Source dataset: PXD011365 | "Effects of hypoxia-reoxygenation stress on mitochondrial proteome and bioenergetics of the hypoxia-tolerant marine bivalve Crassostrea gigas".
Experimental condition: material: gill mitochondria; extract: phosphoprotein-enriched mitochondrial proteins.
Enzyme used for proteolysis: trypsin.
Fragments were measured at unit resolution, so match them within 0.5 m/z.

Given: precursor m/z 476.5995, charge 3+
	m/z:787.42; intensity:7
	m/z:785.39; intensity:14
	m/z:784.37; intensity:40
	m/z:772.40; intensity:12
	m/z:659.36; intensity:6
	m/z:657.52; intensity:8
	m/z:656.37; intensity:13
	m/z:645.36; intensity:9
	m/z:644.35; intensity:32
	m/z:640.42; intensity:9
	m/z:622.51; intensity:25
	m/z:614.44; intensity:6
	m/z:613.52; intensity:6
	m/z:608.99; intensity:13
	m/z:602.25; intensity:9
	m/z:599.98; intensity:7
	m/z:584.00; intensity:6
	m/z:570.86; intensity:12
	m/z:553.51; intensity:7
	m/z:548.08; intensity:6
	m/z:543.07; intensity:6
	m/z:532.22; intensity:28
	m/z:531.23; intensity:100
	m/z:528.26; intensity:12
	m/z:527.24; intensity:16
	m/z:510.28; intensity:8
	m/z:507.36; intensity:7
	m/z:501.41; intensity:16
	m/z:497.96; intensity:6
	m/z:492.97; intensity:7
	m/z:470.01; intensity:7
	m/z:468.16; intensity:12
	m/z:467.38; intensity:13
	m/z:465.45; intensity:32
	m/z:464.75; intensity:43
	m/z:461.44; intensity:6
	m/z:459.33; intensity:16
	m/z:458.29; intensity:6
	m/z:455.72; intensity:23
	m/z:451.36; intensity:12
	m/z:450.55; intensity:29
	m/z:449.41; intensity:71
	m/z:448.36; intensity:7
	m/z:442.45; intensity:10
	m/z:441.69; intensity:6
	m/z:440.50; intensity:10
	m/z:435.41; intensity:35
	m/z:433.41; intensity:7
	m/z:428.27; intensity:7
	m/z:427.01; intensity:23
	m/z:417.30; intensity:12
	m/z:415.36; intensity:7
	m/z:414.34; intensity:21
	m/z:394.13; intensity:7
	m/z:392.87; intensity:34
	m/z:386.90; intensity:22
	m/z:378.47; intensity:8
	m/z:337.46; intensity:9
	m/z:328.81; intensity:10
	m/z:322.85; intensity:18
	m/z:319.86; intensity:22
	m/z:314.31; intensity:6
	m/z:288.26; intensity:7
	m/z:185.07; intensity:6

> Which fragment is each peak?
531.23,y4+
449.41,b8++
784.37,b7+
392.87,b7++
644.35,y5+
532.22,y4+ M+1
622.51,y10++
386.90,y6++
319.86,b6-H2O++
322.85,y5++
501.41,y8++
785.39,b7+ M+1
656.37,b6+
417.30,y3+
772.40,y6+
570.86,b10++
328.81,b6++
645.36,y5+ M+1
510.28,b5-H2O+
288.26,y2+
185.07,b2+

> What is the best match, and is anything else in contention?
1. IAELTQQINELR (prob. 0.99)

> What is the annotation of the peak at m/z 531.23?
m/z 531.23 is assigned as y4+, that is, the last 4 residues (NELR), charge 1+.

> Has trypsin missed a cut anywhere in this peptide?
There are none.

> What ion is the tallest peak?
The identity of the m/z 531.23 peak is y4+: the last 4 residues (NELR), charge 1+.